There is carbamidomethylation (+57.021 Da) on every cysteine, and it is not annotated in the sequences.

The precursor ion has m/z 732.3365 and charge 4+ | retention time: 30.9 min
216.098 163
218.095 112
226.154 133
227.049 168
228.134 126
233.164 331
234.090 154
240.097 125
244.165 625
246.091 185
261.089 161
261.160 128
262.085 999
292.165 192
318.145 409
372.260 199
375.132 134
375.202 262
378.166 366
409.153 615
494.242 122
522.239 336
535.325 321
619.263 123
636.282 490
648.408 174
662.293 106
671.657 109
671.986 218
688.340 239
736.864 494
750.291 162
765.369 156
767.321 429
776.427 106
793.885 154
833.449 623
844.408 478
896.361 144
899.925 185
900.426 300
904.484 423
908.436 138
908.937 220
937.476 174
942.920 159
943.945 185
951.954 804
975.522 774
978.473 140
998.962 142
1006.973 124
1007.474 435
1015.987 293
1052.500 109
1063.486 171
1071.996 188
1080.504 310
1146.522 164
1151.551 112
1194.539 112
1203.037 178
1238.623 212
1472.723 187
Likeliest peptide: TCFINMEQSQTNPHSVDCEIYKPK (high)
Modifications: only the fixed ones; Monoisotopic mass: 2925.3095 Da; Mass error: +2.5 ppm; Bond coverage: 19 of 23; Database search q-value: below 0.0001; Protein: Uncharacterized protein (NEZAVI_LOCUS6817, A0A9P0H7F7); Taxon: Nezara viridula; Precursor neutral mass: 2925.317 Da
Assigned peaks: {"244.165": "y2", "372.260": "y3", "535.325": "y4", "648.408": "y5", "937.476": "y7", "1052.500": "y8", "1238.623": "y10", "688.340": "y11 2+", "1472.723": "y12", "736.864": "y12 2+", "793.885": "y13 2+", "844.408": "y14 2+", "908.436": "y15 2+", "951.954": "y16 2+", "1015.987": "y17 2+", "1080.504": "y18 2+", "1203.037": "y20 2+", "262.085": "b2", "409.153": "b3", "522.239": "b4", "636.282": "b5", "767.321": "b6", "896.361": "b7", "226.154": "y2-H2O", "899.925": "y15-NH3 2+", "1006.973": "y17-H2O 2+", "1007.474": "y17-NH3 2+", "1071.996": "y18-NH3 2+", "1194.539": "y20-NH3 2+", "750.291": "b6-NH3", "234.090": "a2", "494.242": "a4", "216.098": "internal-QS", "218.095": "internal-NM-CO", "228.134": "internal-IN", "233.164": "internal-FI-CO", "246.091": "internal-NM", "261.089": "internal-ME", "261.160": "internal-FI", "292.165": "internal-YK", "375.132": "internal-NME", "375.202": "internal-FIN", "900.426": "y15-NH3 2+ isotope", "908.937": "y15 2+ isotope"}

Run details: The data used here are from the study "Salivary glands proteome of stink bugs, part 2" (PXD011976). The material is from Nezara viridula. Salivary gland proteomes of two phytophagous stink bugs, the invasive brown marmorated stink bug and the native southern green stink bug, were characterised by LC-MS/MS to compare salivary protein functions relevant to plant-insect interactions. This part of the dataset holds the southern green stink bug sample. Digestion of the proteins employed trypsin. Source instrument: Q Exactive Plus.